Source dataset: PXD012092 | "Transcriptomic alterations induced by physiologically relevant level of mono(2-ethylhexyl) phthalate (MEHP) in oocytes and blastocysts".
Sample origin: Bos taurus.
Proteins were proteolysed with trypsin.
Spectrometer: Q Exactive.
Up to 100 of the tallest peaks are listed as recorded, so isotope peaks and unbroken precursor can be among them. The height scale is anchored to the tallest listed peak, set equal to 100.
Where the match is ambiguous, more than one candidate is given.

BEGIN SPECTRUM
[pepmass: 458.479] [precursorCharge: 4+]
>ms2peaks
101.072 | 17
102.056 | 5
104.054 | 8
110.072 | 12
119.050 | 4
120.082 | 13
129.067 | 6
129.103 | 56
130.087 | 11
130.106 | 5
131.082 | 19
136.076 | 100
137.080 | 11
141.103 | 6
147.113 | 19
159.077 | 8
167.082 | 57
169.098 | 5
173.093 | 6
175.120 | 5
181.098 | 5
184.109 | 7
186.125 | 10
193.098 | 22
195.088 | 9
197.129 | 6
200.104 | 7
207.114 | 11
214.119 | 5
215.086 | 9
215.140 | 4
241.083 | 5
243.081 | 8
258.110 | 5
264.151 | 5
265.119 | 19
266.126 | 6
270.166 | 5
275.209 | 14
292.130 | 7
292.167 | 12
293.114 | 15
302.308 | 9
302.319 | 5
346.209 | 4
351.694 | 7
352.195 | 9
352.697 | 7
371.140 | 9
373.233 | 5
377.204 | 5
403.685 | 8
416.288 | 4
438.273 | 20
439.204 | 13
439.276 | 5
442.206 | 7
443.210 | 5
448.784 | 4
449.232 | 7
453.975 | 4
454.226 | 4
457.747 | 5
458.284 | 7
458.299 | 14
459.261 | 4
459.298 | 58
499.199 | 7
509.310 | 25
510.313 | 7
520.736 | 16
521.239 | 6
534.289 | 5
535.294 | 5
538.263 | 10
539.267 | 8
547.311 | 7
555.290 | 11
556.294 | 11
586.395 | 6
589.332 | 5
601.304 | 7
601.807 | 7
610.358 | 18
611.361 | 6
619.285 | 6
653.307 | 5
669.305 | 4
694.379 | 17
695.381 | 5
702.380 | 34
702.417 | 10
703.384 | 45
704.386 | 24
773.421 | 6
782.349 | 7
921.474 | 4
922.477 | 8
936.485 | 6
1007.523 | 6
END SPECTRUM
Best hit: QMQEIGHAYYTAYKK
Probability correct: 99%
Calculated monoisotopic mass: 1829.8771 Da
Measured neutral mass: 1829.887 Da
Order taken from the database: Q1-I5, G6-H7
Peak identities: 101.072 -> a1, 102.056 -> Imm-E, 104.054 -> Imm-M, 110.072 -> Imm-H, 129.103 -> y1-18, 130.087 -> y1-17, 130.106 -> y1-18 M+1, 136.076 -> Imm-Y, 137.080 -> Imm-Y M+1, 147.113 -> y1, 243.081 -> b2-17, 266.126 -> int. GHA, 275.209 -> y2, 371.140 -> b3-17, 403.685 -> b7-18^2, 438.273 -> y3, 439.204 -> b8-18^2, 439.276 -> y3 M+1, 453.975 -> prec-18^4, 454.226 -> prec-17^4, 499.199 -> b4-18, 509.310 -> y4, 510.313 -> y4 M+1, 520.736 -> b9-18^2, 521.239 -> b9-18^2 M+1, 601.304 -> y10^2, 601.807 -> y10^2 M+1, 610.358 -> y5, 611.361 -> y5 M+1, 669.305 -> b6-18, 773.421 -> y6, 936.485 -> y7, 1007.523 -> y8